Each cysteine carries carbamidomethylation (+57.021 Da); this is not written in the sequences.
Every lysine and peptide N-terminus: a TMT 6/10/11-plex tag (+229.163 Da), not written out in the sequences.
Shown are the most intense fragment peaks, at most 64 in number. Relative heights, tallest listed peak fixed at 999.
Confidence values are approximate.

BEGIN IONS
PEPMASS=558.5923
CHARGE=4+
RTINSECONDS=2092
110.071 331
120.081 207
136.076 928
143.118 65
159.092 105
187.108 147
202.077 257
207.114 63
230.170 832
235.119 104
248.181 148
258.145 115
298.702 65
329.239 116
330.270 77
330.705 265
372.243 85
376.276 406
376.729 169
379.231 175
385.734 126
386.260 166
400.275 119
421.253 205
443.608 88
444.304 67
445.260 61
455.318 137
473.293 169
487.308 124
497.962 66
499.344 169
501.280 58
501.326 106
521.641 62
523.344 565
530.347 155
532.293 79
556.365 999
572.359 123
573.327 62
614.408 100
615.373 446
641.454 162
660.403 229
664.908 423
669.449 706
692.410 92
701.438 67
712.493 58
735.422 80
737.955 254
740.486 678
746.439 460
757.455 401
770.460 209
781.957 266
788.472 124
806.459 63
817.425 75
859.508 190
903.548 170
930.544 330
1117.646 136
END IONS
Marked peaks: 376.276 is y1 +K, 523.344 is y2 +F, 660.403 is y3 +H, 330.705 is y3(2+), 757.455 is y4 +P, 379.231 is y4(2+), 372.243 is y5(3+) +K, 615.373 is y6(2+) +D, 664.908 is y7(2+) +V, 443.608 is y7(3+), 746.439 is y8(2+) +Y, 497.962 is y8(3+), 781.957 is y9(2+) +A, 521.641 is y9(3+), 329.239 is b1 +V, 386.260 is b2 +G, 499.344 is b3 +L, 556.365 is b4 +G, 669.449 is b5 +L, 740.486 is b6 +A, 903.548 is b7 +Y, 1117.646 is b9 +VD, 737.955 is b10(2+) +K, 641.454 is a5, 712.493 is a6, 235.119 is PH internal, 455.318 is KP internal, 473.293 is DK internal, 572.359 is VDK internal, 735.422 is YVDK internal, 110.071 is imm H, 120.081 is imm F, 136.076 is imm Y, 230.170 is intact tag
Call: VGLGLAYVDKPHFK
Est. probability: 0.99
Formula: C98[13C]12H174N21[15N]3O24
Intensity explained: 74%
Bond coverage: 13 of 13
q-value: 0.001
Residues whose order the peaks leave open: none

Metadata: Source organism: Chryseobacterium sp. P567. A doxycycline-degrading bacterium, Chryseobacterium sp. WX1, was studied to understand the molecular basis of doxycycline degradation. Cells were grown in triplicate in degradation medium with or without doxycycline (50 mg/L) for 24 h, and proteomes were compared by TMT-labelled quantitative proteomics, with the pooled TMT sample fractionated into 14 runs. Conditions of this sample: strain: WX1; material: cells; time: 24 h; medium: doxycycline degradation medium. The digesting enzyme was trypsin. The mass spectrometer used was Orbitrap Exploris 480, with HCD as the fragmentation method.